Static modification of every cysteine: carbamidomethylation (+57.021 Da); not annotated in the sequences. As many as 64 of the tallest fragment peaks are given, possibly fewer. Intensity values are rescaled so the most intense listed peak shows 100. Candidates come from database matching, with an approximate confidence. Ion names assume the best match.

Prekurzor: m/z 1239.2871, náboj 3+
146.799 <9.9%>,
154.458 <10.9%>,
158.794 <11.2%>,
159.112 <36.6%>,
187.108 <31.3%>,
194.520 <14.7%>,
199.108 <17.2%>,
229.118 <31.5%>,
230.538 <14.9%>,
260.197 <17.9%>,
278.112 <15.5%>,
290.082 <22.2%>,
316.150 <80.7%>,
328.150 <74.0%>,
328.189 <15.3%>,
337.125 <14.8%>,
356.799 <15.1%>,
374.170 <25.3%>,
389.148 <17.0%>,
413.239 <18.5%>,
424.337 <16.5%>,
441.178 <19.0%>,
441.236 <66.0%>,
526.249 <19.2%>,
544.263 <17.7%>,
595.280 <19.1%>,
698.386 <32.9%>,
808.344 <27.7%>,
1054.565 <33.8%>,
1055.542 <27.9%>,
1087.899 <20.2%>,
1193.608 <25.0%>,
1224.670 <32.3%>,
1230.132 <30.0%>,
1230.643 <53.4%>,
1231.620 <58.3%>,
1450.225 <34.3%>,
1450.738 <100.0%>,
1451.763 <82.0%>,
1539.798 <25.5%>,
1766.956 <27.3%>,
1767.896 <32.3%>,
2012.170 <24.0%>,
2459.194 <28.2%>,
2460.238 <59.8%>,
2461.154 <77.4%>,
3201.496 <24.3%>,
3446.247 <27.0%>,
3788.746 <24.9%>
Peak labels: y2 260.197, y6 698.386, y10 1054.565, y12 1224.670, y17 1766.956, y23++ 1230.132, y27++ 1450.225, b2 187.108, b3 316.150, b5 544.263, b5-H2O 526.249, a2 159.112, internal PTE 328.150, internal VEV 328.189, internal PEF 374.170, internal VEC 389.148, internal LPTE 441.236, y23++ M+1 1230.643, y27++ M+1 1450.738
Call: SVEVECLPTEIPEFFTADISNLAVGDALHVSDIK
Confidence: 0.90
Modified residues: only the fixed ones; Error: +1.5 ppm; Bonds covered: 10 of 33; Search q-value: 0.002; Protein match: Large ribosomal subunit protein bL25 (rplY, Q6MJR4); Observed mass: 3714.839 Da

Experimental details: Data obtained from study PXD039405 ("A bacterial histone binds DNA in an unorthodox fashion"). Recorded for this sample: organism: Bdellovibrio bacteriovorus; material: cells; extract: whole cell extract; method: Q Exactive, HCD, 120 min gradient. Proteins were digested with trypsin. For these spectra the fragmentation method was HCD.